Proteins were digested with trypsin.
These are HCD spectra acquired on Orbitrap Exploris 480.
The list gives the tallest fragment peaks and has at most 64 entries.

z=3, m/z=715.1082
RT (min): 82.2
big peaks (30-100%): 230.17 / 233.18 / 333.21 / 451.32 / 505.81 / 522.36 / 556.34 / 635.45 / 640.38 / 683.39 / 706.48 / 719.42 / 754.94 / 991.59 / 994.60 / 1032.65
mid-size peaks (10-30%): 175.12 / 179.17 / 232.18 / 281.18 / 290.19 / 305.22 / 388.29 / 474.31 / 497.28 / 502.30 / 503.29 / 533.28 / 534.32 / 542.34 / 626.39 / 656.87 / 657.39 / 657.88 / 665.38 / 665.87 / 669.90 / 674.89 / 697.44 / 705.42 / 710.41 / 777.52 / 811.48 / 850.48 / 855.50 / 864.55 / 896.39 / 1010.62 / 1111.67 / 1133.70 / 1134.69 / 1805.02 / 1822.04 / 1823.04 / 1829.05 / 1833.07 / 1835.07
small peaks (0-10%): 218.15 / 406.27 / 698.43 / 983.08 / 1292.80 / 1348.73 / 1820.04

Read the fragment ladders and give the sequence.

The 3+ precursor ion, m/z 715.1082, has neutral mass 2142.303 Da.

y series, C-terminal residue first, counted from water plus a proton (19.018):
y1 451.32: +432.30 = K(+304.21)
y2 522.36: +71.04 = A
y3 635.45: +113.09 = L/I
y4 706.48: +71.03 = A
y5 777.52: +71.04 = A
y6 864.55: +87.03 = S
y8 1032.65: +168.10 = a gap that fits A + P (order open)
y9 1133.70: +101.05 = T
Delta (MH+ - last y): 1009.61 = an open gap

Reading from the N-terminal end, the b series starts at a proton (1.007):
b1 406.27: +405.26 = T with the terminal +304.21
b 1010.62: +604.35 = an open gap
b 1111.67: +101.05 = T

Sequence with mass gaps: (+304.21)-T(604.35 Da)T(168.10 Da)SAALAK(+304.21). Leu and Ile weigh the same, so both are written L.

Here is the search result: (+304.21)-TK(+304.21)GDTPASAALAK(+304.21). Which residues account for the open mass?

604.35 = K(+304.21)GD (calculated 604.351)
168.10 = PA (calculated 168.090)
Total: 2142.283 Da calculated, 2142.303 Da from the precursor.

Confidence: 99%
Fragment assignments:
- b(4)^2, 505.81
- y(1), 451.32
- y(2), 522.36
- y(4), 706.48
- b(10)^2, 754.94
- y(3), 635.45
- b(5)^2, 556.34
- y(8), 1032.65
- b(7)^2, 640.38
- b(9)^2, 719.42
- whole tag, 305.22
- b(4), 1010.62
- y(6), 864.55
- b(8)-H2O^2, 674.89
- y(9)+i, 1134.69
- y(5), 777.52
- y(9), 1133.70
- b(11)^2, 811.48
- b(9)-H2O^2, 710.41
- b(5), 1111.67
- b(1), 406.27